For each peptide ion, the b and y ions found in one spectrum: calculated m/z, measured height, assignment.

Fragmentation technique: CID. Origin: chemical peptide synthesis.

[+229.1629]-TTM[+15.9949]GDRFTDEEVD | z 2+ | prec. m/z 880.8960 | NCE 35
331.218 = 0.050 "b1"
432.266 = 0.030 "b2"
454.229 = 0.020 "b6^2"
491.198 = 0.080 "y4"
527.763 = 0.010 "b7^2"
563.238 = 0.020 "y9^2"
578.287 = 0.030 "b8^2"
579.301 = 0.030 "b3"
606.225 = 0.040 "y5"
636.322 = 0.890 "b4"
665.267 = 0.030 "y11^2"
700.322 = 0.240 "b10^2"
707.273 = 0.030 "y6"
715.791 = 0.070 "y12^2"
751.349 = 0.480 "b5"
764.843 = 1.000 "b11^2"
814.377 = 0.770 "b12^2"
854.341 = 0.100 "y7"
907.451 = 0.020 "b6"
1010.443 = 0.380 "y8"
1054.519 = 0.010 "b7"
1125.469 = 0.010 "y9"
1155.567 = 0.010 "b8"
1182.491 = 0.040 "y10"
1270.594 = 0.030 "b9"
1329.526 = 0.020 "y11"
1399.636 = 0.010 "b10"
1430.574 = 0.020 "y12"

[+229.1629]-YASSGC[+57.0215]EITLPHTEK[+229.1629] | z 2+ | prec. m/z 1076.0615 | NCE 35
376.276 = 0.100 "y1"
393.234 = 0.050 "b1"
464.271 = 0.060 "b2"
505.318 = 0.060 "y2"
551.303 = 0.040 "b3"
606.366 = 0.110 "y3"
638.335 = 0.080 "b4"
695.356 = 0.020 "b5"
728.887 = 0.020 "y10^2"
743.425 = 0.080 "y4"
757.398 = 0.030 "y11^2"
800.914 = 0.020 "y12^2"
823.906 = 0.030 "b13^2"
840.478 = 1.000 "y5"
855.387 = 0.070 "b6"
879.948 = 0.010 "y14^2"
888.427 = 0.020 "b14^2"
953.562 = 0.090 "y6"
984.429 = 0.200 "b7"
1054.609 = 0.180 "y7"
1097.513 = 0.160 "b8"
1167.693 = 0.060 "y8"
1198.561 = 0.250 "b9"
1296.736 = 0.020 "y9"
1311.645 = 0.360 "b10"
1456.767 = 0.020 "y10"
1513.788 = 0.040 "y11"
1545.757 = 0.030 "b12"
1600.820 = 0.020 "y12"
1646.805 = 0.020 "b13"
1687.852 = 0.040 "y13"
1758.889 = 0.030 "y14"
1775.847 = 0.040 "b14"

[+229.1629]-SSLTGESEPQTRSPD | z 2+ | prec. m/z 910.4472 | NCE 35
317.202 = 0.060 "b1"
318.130 = 0.020 "y3"
404.234 = 0.110 "b2"
474.231 = 0.040 "y4"
517.318 = 0.140 "b3"
575.278 = 0.070 "y5"
618.366 = 0.140 "b4"
675.387 = 0.100 "b5"
752.350 = 0.610 "y14^2"
795.402 = 0.360 "b13^2"
800.390 = 1.000 "y7"
804.430 = 0.430 "b6"
843.928 = 0.150 "b14^2"
891.462 = 0.120 "b7"
929.432 = 0.040 "y8"
1016.464 = 0.350 "y9"
1020.505 = 0.930 "b8"
1117.557 = 0.020 "b9"
1145.507 = 0.050 "y10"
1202.528 = 0.200 "y11"
1245.616 = 0.090 "b10"
1303.576 = 0.180 "y12"
1346.664 = 0.030 "b11"
1416.660 = 0.060 "y13"
1503.692 = 0.110 "y14"

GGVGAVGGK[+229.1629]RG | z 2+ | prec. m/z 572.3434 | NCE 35
232.140 = 0.040 "y2"
271.140 = 0.060 "b4"
342.177 = 0.310 "b5"
352.224 = 0.160 "y5^2"
401.758 = 0.220 "y6^2"
437.277 = 0.110 "y7^2"
441.246 = 0.250 "b6"
456.777 = 0.320 "b9^2"
465.788 = 0.470 "y8^2"
498.267 = 0.110 "b7"
515.322 = 0.480 "y9^2"
534.827 = 0.920 "b10^2"
543.833 = 0.870 "y10^2"
555.289 = 1.000 "b8"
646.420 = 0.120 "y4"
703.441 = 0.520 "y5"
802.510 = 0.210 "y6"
873.547 = 0.110 "y7"
912.546 = 0.050 "b9"
930.568 = 0.190 "y8"

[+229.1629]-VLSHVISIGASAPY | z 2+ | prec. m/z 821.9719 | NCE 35
279.134 = 0.450 "y2"
483.303 = 0.150 "b7^2"
539.845 = 0.100 "b8^2"
565.262 = 0.100 "y6"
568.355 = 0.950 "b9^2"
603.874 = 1.000 "b10^2"
647.390 = 0.550 "b11^2"
666.414 = 0.100 "b4"
678.346 = 0.050 "y7"
682.909 = 0.450 "b12^2"
731.435 = 0.250 "b13^2"
765.378 = 0.250 "y8"
878.462 = 0.400 "y9"
965.598 = 0.100 "b7"
1078.682 = 0.200 "b8"
1135.704 = 0.050 "b9"
1206.741 = 0.100 "b10"
1293.773 = 0.100 "b11"
1364.810 = 0.350 "b12"

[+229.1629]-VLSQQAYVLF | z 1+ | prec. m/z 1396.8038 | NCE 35
442.323 = 0.020 "b2"
529.355 = 0.020 "b3"
657.413 = 0.040 "b4"
785.472 = 0.150 "b5"
856.509 = 0.290 "b6"
1019.572 = 0.560 "b7"
1118.641 = 1.000 "b8"
1231.725 = 0.760 "b9"

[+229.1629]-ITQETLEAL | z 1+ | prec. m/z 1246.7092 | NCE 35
444.302 = 0.020 "b2"
572.361 = 0.060 "b3"
701.403 = 0.160 "b4"
802.451 = 0.240 "b5"
904.462 = 0.010 "y8"
915.535 = 0.350 "b6"
1044.578 = 0.960 "b7"
1115.615 = 1.000 "b8"

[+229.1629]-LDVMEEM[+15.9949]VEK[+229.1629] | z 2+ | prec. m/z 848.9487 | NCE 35
376.276 = 0.020 "y1"
458.281 = 0.040 "b2"
557.350 = 0.010 "b3"
688.390 = 0.010 "b4"
817.433 = 1.000 "b5"
946.475 = 0.010 "b6"

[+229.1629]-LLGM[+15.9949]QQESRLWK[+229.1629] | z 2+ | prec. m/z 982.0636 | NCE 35
376.276 = 0.400 "y1"
701.390 = 0.400 "b10^2"
918.572 = 1.000 "y5"
1045.555 = 0.200 "b7"

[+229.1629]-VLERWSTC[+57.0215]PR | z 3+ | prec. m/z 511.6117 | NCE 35
329.239 = 0.125 "b1"
364.237 = 0.625 "b4^2"
432.202 = 0.125 "y3"
442.323 = 0.250 "b2"
481.735 = 1.000 "y7^2"
533.250 = 0.250 "y4"
571.365 = 0.500 "b3"
602.798 = 0.250 "y9^2"
620.282 = 0.500 "y5"
631.332 = 0.750 "b8^2"
679.858 = 0.250 "b9^2"
806.361 = 0.500 "y6"

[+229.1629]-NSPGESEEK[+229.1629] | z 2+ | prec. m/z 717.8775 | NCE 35
344.213 = 0.400 "b1"
376.276 = 0.300 "y1"
431.245 = 0.580 "b2"
502.759 = 0.050 "y7^2"
505.318 = 0.400 "y2"
528.298 = 0.030 "b3"
546.275 = 0.050 "y8^2"
585.319 = 0.150 "b4"
634.361 = 0.130 "y3"
721.393 = 0.070 "y4"
801.394 = 0.050 "b6"
850.436 = 0.070 "y5"
907.457 = 0.120 "y6"
930.437 = 0.220 "b7"
1004.510 = 1.000 "y7"
1059.479 = 0.220 "b8"
1091.542 = 0.250 "y8"

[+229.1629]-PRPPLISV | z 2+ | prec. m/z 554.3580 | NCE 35
205.118 = 0.160 "y2"
318.202 = 0.020 "y3"
339.218 = 0.040 "b4^2"
395.760 = 0.240 "b5^2"
431.286 = 0.020 "y4"
452.303 = 0.530 "b6^2"
483.324 = 0.190 "b2"
495.819 = 1.000 "b7^2"
528.339 = 0.020 "y5"
625.392 = 0.200 "y6"
677.430 = 0.010 "b4"
781.493 = 0.020 "y7"
790.514 = 0.220 "b5"
903.598 = 0.390 "b6"
990.630 = 0.040 "b7"

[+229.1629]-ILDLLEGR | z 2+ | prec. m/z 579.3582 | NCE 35
175.119 = 0.030 "y1"
232.140 = 0.420 "y2"
343.254 = 0.220 "b1"
361.183 = 0.010 "y3"
456.338 = 0.120 "b2"
474.267 = 0.040 "y4"
571.365 = 1.000 "b3"
587.351 = 0.860 "y5"
684.449 = 0.150 "b4"
702.378 = 0.080 "y6"
797.533 = 0.210 "b5"
815.462 = 0.260 "y7"
926.576 = 0.700 "b6"
983.597 = 0.080 "b7"

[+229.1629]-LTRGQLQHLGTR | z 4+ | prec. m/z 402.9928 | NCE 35
175.119 = 0.040 "y1"
223.640 = 0.060 "y4^2"
276.167 = 0.020 "y2"
292.169 = 0.110 "y5^2"
300.705 = 0.030 "b3^2"
333.188 = 0.680 "y3"
343.254 = 0.020 "b1"
388.566 = 0.460 "b8^3"
393.245 = 0.080 "b5^2"
426.261 = 0.140 "b9^3"
444.302 = 0.010 "b2"
445.268 = 0.040 "b10^3"
446.272 = 0.390 "y4"
449.787 = 0.080 "b6^2"
478.951 = 0.030 "b11^3"
505.281 = 0.030 "y9^2"
513.817 = 0.650 "b7^2"
582.346 = 1.000 "b8^2"
583.331 = 0.290 "y5"
1026.626 = 0.010 "b7"